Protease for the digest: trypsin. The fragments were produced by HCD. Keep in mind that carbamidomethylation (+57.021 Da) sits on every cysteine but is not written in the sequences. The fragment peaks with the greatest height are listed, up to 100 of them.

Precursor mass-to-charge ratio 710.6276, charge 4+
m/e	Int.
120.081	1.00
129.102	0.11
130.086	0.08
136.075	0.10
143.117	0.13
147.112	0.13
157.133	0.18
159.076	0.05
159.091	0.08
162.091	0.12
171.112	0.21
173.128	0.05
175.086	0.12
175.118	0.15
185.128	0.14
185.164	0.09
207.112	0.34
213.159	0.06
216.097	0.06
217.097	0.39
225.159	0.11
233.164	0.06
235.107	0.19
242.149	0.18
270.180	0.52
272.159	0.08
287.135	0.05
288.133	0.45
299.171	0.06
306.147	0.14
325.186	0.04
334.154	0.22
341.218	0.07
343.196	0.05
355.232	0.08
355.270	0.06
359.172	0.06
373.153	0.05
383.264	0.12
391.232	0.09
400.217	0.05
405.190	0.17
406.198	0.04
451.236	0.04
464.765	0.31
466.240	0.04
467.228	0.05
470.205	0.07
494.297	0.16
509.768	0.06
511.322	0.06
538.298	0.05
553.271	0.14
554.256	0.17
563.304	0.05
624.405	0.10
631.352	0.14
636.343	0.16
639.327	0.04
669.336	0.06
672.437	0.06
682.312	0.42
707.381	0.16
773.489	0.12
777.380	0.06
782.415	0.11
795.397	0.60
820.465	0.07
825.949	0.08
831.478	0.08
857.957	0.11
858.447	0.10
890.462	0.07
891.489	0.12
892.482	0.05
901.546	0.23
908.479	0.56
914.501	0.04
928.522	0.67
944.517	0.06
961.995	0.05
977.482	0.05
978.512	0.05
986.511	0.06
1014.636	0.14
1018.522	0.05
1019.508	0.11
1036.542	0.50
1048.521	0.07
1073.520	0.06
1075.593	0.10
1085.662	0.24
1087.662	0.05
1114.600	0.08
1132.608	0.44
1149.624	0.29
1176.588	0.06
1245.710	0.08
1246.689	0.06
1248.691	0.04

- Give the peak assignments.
  120.081 = imm. F, 129.102 = y1-H2O, 130.086 = y1-NH3, 147.112 = y1, 207.112 = a2, 217.097 = b2-H2O, 235.107 = b2, 272.159 = int SAI, 287.135 = int ASQ, 288.133 = b3-H2O, 299.171 = int QLG, 306.147 = b3, 341.218 = int QLV, 343.196 = int SAIA, 373.153 = int PM[Oxidation]Q, 400.217 = int IASQ, 464.765 = y8++, 470.205 = int PPM[Oxidation]Q, 494.297 = y4, 538.298 = y9++, 563.304 = b11++, 631.352 = y5, 669.336 = int PSLHSF, 825.949 = y15-CH4SO++, 831.478 = y7, 857.957 = y15++, 928.522 = y8, 961.995 = y17++, 1036.542 = b10-H2O, 1048.521 = b20++, 1075.593 = y9, 1114.600 = y10-H2O, 1132.608 = y10, 1245.710 = y11

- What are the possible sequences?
  FSAIASQLVHAPPM[Oxidation]QLGFPSLHSFIK
Estimated probability: 99%

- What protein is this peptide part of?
  Kinesin-like protein KIF20A (KIF20A, O95235), residues 500 to 525.

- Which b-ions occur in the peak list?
  b2, b3, b11 and b20.

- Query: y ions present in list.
  y1, y4, y5, y7, y8, y9, y10, y11, y15 and y17.